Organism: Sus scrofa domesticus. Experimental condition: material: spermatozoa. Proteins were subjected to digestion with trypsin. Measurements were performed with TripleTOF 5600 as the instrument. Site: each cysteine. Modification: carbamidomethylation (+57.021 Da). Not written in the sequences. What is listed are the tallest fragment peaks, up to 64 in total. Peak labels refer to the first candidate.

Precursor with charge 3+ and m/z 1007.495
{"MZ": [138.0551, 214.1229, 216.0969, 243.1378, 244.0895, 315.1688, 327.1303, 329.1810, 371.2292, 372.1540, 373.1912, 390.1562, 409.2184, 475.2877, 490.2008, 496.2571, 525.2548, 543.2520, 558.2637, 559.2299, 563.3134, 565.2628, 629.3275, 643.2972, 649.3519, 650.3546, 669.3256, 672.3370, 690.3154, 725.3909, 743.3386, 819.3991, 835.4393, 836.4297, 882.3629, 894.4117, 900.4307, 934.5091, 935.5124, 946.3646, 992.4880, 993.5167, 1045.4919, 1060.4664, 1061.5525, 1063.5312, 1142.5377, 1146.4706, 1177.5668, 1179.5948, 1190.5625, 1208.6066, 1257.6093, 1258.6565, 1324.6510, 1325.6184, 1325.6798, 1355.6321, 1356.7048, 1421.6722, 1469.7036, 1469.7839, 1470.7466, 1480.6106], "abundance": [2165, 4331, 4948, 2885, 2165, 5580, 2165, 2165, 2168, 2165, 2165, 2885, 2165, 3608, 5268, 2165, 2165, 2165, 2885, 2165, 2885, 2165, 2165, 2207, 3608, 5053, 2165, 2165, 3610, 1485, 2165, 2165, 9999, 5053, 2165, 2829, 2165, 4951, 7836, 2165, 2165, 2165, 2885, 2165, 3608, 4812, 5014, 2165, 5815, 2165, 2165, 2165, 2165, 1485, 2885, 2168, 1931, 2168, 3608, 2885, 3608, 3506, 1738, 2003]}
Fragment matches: y(4) at 475.29 | y(6) +SS at 649.35 | y(7) +W at 835.44 | y(8) +V at 934.51 | y(9) +E at 1063.53 | y(10) +N at 1177.57 | b(2) +VN at 214.12 | b(3) +T at 315.17 | b(11) at 1208.61 | b(12) +F at 1355.63 | y(3)-NH3 at 371.23 | y(7)-H2O++ at 409.22 | b(10)-H2O at 1061.55 | b(11)-H2O at 1190.56 | b(12)-H2O++ at 669.33 | int NTL at 329.18 | int VWS at 373.19 | int EVM[Oxidation]N at 490.20
ID: VNTLGQELHSEFIEVM[Oxidation]NEVWSSSQIK
Probability correct: 90%
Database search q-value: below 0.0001; Measured neutral mass: 3019.463 Da